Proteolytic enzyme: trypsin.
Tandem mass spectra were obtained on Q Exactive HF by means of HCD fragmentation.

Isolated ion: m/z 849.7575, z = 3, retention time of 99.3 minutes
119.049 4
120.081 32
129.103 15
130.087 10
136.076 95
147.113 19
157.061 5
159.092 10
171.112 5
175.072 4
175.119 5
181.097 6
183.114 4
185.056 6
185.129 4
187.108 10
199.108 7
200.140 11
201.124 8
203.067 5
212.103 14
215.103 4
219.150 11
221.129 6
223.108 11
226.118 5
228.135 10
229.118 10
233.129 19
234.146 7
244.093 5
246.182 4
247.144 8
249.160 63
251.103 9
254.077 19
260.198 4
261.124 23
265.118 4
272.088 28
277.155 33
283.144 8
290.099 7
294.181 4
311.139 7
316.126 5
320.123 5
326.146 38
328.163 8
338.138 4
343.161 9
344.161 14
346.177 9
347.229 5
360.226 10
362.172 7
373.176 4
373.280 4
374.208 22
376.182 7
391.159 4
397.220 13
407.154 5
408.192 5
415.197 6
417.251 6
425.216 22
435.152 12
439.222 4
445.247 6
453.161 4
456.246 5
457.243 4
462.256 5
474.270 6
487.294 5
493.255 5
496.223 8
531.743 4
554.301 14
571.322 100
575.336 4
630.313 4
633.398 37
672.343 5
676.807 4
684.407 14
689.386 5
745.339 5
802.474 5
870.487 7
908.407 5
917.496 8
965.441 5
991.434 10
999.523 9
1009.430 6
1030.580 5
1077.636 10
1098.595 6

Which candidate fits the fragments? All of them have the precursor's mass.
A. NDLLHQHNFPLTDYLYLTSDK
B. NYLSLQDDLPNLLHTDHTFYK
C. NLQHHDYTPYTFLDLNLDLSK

NLQHHDYTPYTFLDLNLDLSK, labeled C. Tally of matched b and y ions: 3 for A, 2 for B and 15 for C.

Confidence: 99%
Peak identities:
ion	m/z
imm F	120.081
y1-H2O	129.103
y1-NH3	130.087
imm Y	136.076
y1	147.113
a2	200.140
b2	228.135
y2	234.146
DLN internal	343.161
YTP-H2O internal	344.161
y3	347.229
YTP internal	362.172
b6(2+)	373.176
LDLN internal	456.246
y4	462.256
b4	493.255
b8-H2O(2+)	496.223
y5	575.336
b5	630.313
b11-H2O(2+)	676.807
y6	689.386
b6	745.339
y7	802.474
b7	908.407
y8	917.496
b8-H2O	991.434
y9	1030.580